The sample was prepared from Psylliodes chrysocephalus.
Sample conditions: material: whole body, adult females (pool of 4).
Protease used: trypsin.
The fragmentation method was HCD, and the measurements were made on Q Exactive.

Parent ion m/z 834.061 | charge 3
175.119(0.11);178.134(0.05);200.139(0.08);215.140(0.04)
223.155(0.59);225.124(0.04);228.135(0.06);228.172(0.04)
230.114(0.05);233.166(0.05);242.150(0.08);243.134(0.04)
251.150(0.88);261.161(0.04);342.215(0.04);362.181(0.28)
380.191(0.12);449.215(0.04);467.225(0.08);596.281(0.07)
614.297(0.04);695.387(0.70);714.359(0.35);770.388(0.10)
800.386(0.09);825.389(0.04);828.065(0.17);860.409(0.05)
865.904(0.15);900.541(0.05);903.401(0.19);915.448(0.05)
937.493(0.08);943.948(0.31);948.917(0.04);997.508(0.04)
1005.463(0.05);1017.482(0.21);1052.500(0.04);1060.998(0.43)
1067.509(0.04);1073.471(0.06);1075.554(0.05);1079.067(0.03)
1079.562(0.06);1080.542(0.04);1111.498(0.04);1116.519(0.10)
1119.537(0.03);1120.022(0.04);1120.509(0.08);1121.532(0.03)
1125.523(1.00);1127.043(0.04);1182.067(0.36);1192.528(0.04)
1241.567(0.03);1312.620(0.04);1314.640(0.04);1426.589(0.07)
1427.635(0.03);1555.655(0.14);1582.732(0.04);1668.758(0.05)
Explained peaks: 1125.523 y20(2+) | 251.150 b2 | 695.387 y5 | 223.155 a2 | 1060.998 y19(2+) | 1182.067 y21(2+) | 714.359 y12(2+) | 943.948 y17(2+) | 362.181 b3-H2O | 1017.482 y18(2+) | 903.401 b17(2+) | 828.065 prec-H2O(3+) | 865.904 y15(2+) | 380.191 b3 | 175.119 y1 | 1116.519 y20-H2O(2+) | 770.388 b7 | 800.386 y14(2+) | 467.225 b4 | 596.281 b5-H2O | 1073.471 b10 | 233.166 IF-CO internal | 215.140 LE-CO internal | 614.297 b5 | 261.161 IF internal | 1582.732 y14-NH3 | 243.134 LE internal | 449.215 b4-H2O | 225.124 LE-H2O internal
Putative peptide: HLESFGVMGDSATAMRDPIFYR
Conf.: 99%
Calculated monoisotopic mass: 2499.1675 Da; Bond coverage: 10 of 21; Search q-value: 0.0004; Order taken from the database: G6-V7, G9-D10, S11-D17, P18-Y21